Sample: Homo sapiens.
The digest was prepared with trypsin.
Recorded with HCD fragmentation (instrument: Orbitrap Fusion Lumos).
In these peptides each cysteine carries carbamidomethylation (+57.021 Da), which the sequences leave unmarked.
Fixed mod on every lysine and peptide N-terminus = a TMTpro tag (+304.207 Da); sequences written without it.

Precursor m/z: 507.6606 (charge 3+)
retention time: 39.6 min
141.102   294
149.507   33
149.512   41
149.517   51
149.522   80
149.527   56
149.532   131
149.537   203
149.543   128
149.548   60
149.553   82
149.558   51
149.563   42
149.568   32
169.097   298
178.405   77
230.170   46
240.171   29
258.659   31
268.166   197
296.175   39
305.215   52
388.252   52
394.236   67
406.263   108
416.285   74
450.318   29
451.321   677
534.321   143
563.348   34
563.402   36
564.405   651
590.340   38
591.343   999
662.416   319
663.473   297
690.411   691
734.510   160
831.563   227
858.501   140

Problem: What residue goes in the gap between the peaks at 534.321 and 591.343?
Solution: The residue mass of glycine (G) is 57.021, which matches the gap of 57.022.

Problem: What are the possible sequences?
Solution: TQGVPAVLK - almost certain, 99%

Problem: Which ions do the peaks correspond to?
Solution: y1 at 451.321, y2 at 564.405, y3 at 663.473, y4 at 734.510, y5 at 831.563, y5²⁺ at 416.285, b1 at 406.263, b2 at 534.321, b3 at 591.343, b4 at 690.411, b6 at 858.501, a3 at 563.348, a4 at 662.416, int. PA-CO at 141.102, int. PA at 169.097, int. VPA at 268.166, whole tag at 305.215

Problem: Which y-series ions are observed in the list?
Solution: y1, y2, y3, y4 and y5.

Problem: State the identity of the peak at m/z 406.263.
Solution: What appears at m/z 406.263 is b1, namely the first residue (T), charge 1+.